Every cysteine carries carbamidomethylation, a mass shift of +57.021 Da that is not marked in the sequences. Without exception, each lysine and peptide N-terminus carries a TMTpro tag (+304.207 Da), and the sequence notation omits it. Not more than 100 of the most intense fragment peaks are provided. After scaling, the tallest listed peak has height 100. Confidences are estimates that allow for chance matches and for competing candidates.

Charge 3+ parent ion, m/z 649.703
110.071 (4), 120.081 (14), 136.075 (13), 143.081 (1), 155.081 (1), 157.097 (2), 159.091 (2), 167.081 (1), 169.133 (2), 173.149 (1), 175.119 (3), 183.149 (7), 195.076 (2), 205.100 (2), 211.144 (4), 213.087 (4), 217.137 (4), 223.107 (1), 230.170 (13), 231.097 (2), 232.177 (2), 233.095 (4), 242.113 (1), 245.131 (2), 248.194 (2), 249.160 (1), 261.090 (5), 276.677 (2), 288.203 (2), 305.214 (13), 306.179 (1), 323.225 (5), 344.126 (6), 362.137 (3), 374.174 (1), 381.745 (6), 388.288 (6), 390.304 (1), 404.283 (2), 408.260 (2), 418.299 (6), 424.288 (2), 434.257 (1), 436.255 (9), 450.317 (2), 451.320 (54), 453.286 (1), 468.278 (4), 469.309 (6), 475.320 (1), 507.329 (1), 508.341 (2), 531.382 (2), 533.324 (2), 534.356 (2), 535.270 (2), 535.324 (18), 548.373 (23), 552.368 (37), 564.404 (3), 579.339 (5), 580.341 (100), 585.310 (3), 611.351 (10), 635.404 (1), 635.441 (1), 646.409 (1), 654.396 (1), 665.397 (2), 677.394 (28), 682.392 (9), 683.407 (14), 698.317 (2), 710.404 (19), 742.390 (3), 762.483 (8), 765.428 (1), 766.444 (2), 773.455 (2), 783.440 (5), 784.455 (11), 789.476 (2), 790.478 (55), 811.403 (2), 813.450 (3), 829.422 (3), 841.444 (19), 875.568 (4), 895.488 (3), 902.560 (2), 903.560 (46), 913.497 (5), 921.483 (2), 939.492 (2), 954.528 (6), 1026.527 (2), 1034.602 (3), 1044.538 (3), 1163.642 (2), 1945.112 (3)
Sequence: FQPLLMETMTK
Confidence: 99%
Chemical formula: C76[13C]14H149N15[15N]4O23S2 | Share of listed intensity explained: 63% | Cleavages seen: 9 of 10 | Species: Mus musculus | Order taken from the database: F1-Q2
Interpreted peaks: 580.341 (b2), 790.478 (b4), 451.320 (y1), 903.560 (b5), 552.368 (y2), 677.394 (b3), 683.407 (y3), 120.081 (imm(F)), 305.214 (whole tag), 784.455 (y4), 762.483 (a4), 183.149 (int PL-28), 344.126 (int MET-18), 261.090 (int ME), 913.497 (y5), 875.568 (a5), 211.144 (int PL), 233.095 (int TM), 213.087 (int ET-18), 217.137 (int LM-28), 895.488 (y5-18), 1044.538 (y6), 1034.602 (b6), 362.137 (int MET), 245.131 (int LM), 424.288 (a1), 766.444 (y4-18), 665.397 (y3-18), 205.100 (int TM-28), 773.455 (b4-17), 1163.642 (b7), 534.356 (y2-18), 231.097 (int ET), 1026.527 (y6-18), 374.174 (int LME)

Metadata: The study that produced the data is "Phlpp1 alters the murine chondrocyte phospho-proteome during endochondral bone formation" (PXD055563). The sample under study is from Mus musculus. Sample conditions: material: chondrocytes; extract: total protein (unenriched); fraction: 07. Proteolysis was carried out with trypsin. Spectra from Orbitrap Fusion Lumos.